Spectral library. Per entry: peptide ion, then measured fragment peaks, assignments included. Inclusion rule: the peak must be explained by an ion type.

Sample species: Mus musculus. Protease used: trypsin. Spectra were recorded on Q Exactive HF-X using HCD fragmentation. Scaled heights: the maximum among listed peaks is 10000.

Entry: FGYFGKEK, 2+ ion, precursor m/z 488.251
84.08 (Intensität 2507) imm. K-NH3
120.08 (Intensität 10000) imm. F
129.10 (Intensität 6142) y1-H2O
130.09 (Intensität 2109) y1-NH3
136.08 (Intensität 4067) imm. Y
147.11 (Intensität 5175) y1
205.10 (Intensität 1144) b2
258.14 (Intensität 6594) y2-H2O
276.16 (Intensität 9961) y2
461.27 (Intensität 1217) y4
608.34 (Intensität 1215) y5
Confidence: 99%

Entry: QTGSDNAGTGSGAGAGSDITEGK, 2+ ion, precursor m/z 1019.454
204.13 (Intensität 6255) y2
230.11 (Intensität 1054) b2
315.17 (Intensität 1888) y3-H2O
333.18 (Intensität 2102) y3
434.22 (Intensität 8193) y4
471.18 (Intensität 1801) b5-H2O
472.17 (Intensität 1122) b5-NH3
547.31 (Intensität 3838) y5
585.23 (Intensität 1742) b6-H2O
586.21 (Intensität 3252) b6-NH3
603.24 (Intensität 1091) b6
656.26 (Intensität 1630) b7-H2O
657.25 (Intensität 9204) b7-NH3
662.33 (Intensität 1576) y6
714.27 (Intensität 1003) b8-NH3
749.37 (Intensität 1592) y7
806.39 (Intensität 6499) y8
815.32 (Intensität 1543) b9-NH3
877.43 (Intensität 2878) y9
934.45 (Intensität 8203) y10
1010.44 (Intensität 5679) prec-H2O 2+
1062.51 (Intensität 5488) y12
1149.54 (Intensität 3757) y13
1188.55 (Intensität 1196) y14-H2O
1206.56 (Intensität 7964) y14
1307.61 (Intensität 3494) y15
1346.61 (Intensität 1196) y16-H2O
1364.63 (Intensität 10000) y16
1435.67 (Intensität 3240) y17
1473.58 (Intensität 1066) b18-H2O
1549.71 (Intensität 2306) y18
Confidence: 99%

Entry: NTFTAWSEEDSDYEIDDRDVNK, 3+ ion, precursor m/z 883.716
188.10 (Intensität 4717) a2
198.09 (Intensität 2790) b2-H2O
216.10 (Intensität 6138) b2
221.13 (Intensität 1710) TF-CO internal
249.12 (Intensität 1639) TF internal
261.16 (Intensität 2941) y2
345.15 (Intensität 3113) b3-H2O
360.22 (Intensität 1476) y3
363.17 (Intensität 2277) b3
446.20 (Intensität 2953) b4-H2O
517.24 (Intensität 2215) b5-H2O
631.35 (Intensität 2504) y5
734.83 (Intensität 1473) y12 2+
746.38 (Intensität 4385) y6
856.87 (Intensität 1988) y14 2+
861.41 (Intensität 3703) y7
921.39 (Intensität 3119) y15 2+
964.90 (Intensität 10000) y16 2+
974.49 (Intensität 3455) y8
1057.94 (Intensität 9450) y17 2+
1093.46 (Intensität 5504) y18 2+
1103.53 (Intensität 3006) y9
1217.52 (Intensität 2876) y20 2+
1266.60 (Intensität 3568) y10
1468.66 (Intensität 2697) y12
1583.68 (Intensität 1981) y13
Confidence: 99%